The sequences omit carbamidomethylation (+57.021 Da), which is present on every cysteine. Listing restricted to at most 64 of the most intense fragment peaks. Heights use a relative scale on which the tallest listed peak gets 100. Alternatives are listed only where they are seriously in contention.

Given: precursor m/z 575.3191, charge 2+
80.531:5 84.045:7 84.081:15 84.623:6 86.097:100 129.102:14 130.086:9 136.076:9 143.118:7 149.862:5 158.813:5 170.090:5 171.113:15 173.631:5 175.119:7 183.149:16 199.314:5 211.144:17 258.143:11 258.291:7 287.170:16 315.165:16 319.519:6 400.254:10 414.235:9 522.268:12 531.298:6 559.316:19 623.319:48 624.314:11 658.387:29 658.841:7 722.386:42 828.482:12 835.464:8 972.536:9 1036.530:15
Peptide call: IGSGLVTTM(ox)VR
Reliability: secure, 99%
Precursor error: +1.1 ppm | Matched intensity: 63% | Backbone bonds with an ion: 8 of 10 | Precursor neutral mass: 1148.624 Da | Order not shown by the fragments: T8-V10
Fragment matches: y1+ at 175.12; y4+ at 522.27; y5+ at 623.32; y6+ at 722.39; y7+ at 835.46; y10+ at 1036.53; b2+ at 171.11; b3+ at 258.14; b4+ at 315.17; y5-CH4SO+ at 559.32; y6-CH4SO+ at 658.39; a2+ at 143.12; a4+ at 287.17; immonium L/I at 86.10

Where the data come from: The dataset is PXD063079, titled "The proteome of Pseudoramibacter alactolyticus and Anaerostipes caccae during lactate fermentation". Species listed for the study: Anaerostipes caccae and Pseudoramibacter alactolyticus. Sample details: material: cells; time: mid-exponential phase. Enzymatic digestion was performed using trypsin. Instrument used: Q Exactive. Fragmentation used: HCD.